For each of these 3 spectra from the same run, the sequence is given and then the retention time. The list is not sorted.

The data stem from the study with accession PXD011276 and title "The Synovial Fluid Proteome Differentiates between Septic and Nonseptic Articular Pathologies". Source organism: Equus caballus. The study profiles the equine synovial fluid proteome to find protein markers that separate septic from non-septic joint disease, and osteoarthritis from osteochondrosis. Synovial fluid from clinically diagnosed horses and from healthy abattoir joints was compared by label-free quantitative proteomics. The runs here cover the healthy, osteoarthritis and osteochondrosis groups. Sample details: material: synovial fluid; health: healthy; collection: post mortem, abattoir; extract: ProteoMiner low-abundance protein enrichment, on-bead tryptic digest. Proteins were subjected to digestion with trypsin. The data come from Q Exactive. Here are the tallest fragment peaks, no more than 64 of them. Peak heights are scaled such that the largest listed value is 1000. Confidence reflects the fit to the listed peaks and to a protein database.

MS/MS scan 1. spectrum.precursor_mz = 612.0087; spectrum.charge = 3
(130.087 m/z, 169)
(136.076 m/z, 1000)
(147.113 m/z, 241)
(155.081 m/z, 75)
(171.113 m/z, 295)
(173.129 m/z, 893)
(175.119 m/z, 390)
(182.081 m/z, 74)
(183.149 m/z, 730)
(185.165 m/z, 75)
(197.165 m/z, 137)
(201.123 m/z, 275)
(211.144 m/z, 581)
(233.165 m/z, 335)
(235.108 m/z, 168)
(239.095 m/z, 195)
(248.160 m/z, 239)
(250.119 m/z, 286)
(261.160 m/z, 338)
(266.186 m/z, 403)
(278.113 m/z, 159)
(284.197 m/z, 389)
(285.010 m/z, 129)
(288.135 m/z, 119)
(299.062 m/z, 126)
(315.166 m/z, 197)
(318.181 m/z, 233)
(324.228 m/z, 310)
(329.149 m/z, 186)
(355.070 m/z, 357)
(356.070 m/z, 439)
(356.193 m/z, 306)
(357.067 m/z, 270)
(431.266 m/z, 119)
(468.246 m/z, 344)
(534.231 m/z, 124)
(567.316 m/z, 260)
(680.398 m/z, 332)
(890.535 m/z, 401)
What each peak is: 130.087 = y1-NH3 | 136.076 = Y immonium | 147.113 = y1 | 173.129 = a2 | 201.123 = b2 | 248.160 = y2 | 315.166 = b3 | 324.228 = int. LPL | 468.246 = y4 | 567.316 = y5 | 680.398 = y6 | 890.535 = y8
Proposed sequence: SINYGQAPLPLLVGYTK
Estimated probability: 99%
Elution time: 58.4 minutes

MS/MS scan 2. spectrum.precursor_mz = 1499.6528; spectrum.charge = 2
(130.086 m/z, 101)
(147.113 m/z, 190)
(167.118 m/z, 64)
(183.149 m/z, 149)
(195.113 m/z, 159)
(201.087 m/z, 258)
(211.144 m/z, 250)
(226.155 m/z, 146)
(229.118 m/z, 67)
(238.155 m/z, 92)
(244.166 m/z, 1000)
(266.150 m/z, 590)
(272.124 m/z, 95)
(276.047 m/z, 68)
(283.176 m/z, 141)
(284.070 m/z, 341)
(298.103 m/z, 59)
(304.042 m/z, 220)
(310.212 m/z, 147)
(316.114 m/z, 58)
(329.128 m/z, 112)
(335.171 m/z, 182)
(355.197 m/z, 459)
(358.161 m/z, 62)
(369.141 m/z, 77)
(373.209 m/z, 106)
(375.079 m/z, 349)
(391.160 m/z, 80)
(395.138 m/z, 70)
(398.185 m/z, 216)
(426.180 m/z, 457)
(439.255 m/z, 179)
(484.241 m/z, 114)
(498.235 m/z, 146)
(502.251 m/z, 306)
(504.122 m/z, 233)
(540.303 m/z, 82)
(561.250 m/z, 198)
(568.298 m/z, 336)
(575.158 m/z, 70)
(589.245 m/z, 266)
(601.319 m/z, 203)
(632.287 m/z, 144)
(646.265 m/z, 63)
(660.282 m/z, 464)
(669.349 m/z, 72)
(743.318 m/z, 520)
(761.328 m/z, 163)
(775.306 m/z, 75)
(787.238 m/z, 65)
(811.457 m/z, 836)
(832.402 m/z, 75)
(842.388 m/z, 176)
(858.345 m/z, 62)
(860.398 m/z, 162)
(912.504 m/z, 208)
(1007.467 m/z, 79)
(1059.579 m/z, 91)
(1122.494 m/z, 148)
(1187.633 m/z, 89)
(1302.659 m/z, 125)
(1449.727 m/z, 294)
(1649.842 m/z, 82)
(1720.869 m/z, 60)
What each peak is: 130.086 = y1-NH3 | 147.113 = y1 | 167.118 = int. PP-CO | 183.149 = int. PL-CO | 195.113 = int. PP | 201.087 = int. AE | 211.144 = int. PL | 226.155 = y2-H2O | 229.118 = int. VE | 244.166 = y2 | 266.150 = int. PPA | 272.124 = int. AEA | 276.047 = a2 | 298.103 = int. EAD-H2O | 304.042 = b2 | 310.212 = int. PLV | 316.114 = int. EAD | 329.128 = int. PAC[+57.0215] | 355.197 = y3-H2O | 358.161 = int. VEE | 373.209 = y3 | 375.079 = b3 | 391.160 = int. FDQ | 395.138 = int. AC[+57.0215]Y | 426.180 = int. PPAC[+57.0215] | 439.255 = int. PLVE | 484.241 = y4-H2O | 502.251 = y4 | 504.122 = b4 | 568.298 = int. PLVEE | 575.158 = b5 | 589.245 = int. PPAC[+57.0215]Y | 601.319 = y5 | 660.282 = int. PPAC[+57.0215]YA | 787.238 = b7 | 811.457 = y7 | 912.504 = y8 | 1059.579 = y9 | 1187.633 = y10 | 1302.659 = y11 | 1449.727 = y12 | 1649.842 = y14 | 1720.869 = y15
Proposed sequence: C[+39.9949]C[+57.0215]AEADPPAC[+57.0215]YATVFDQFTPLVEEPK
Estimated probability: 90%
Elution time: 78.7 minutes

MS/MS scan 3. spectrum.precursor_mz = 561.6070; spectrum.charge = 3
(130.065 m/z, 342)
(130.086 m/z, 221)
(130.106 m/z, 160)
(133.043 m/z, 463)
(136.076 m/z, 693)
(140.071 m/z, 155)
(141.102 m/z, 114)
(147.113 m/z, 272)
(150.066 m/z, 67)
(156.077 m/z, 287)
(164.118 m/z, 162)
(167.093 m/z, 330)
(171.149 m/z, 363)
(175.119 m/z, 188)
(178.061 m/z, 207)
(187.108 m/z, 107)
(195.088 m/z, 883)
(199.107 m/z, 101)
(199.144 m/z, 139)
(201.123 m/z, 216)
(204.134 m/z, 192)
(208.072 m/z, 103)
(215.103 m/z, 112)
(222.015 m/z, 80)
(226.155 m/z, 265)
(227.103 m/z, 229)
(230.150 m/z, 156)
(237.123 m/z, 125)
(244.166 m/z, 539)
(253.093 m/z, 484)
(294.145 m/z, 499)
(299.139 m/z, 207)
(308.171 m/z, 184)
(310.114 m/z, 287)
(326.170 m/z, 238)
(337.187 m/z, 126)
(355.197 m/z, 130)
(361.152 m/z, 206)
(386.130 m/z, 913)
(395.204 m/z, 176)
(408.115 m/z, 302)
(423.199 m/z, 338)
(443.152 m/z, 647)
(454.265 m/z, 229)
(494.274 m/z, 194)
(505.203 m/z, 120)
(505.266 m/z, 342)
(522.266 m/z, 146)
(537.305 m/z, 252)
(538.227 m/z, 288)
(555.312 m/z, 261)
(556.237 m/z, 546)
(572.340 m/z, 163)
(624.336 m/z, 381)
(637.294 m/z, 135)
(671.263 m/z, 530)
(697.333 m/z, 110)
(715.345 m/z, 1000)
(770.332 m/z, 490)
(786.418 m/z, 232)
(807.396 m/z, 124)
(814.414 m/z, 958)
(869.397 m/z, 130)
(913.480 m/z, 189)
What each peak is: 133.043 = C(cam) immonium | 226.155 = b2 | 308.171 = int. LGH | 310.114 = int. GHD | 326.170 = int. PEV | 337.187 = b3-H2O | 355.197 = b3 | 361.152 = int. VTC[+57.0215] | 386.130 = y3 | 423.199 = int. DLGH | 443.152 = y4 | 454.265 = b4 | 537.305 = b5-H2O | 538.227 = y5-H2O | 555.312 = b5 | 556.237 = y5 | 671.263 = y6 | 697.333 = b6-H2O | 715.345 = b6 | 770.332 = y7 | 786.418 = a7 | 814.414 = b7 | 869.397 = y8 | 913.480 = b8
Proposed sequence: KPEVTC[+57.0215]VVVDLGHDD
Estimated probability: 99%
Elution time: 37.7 minutes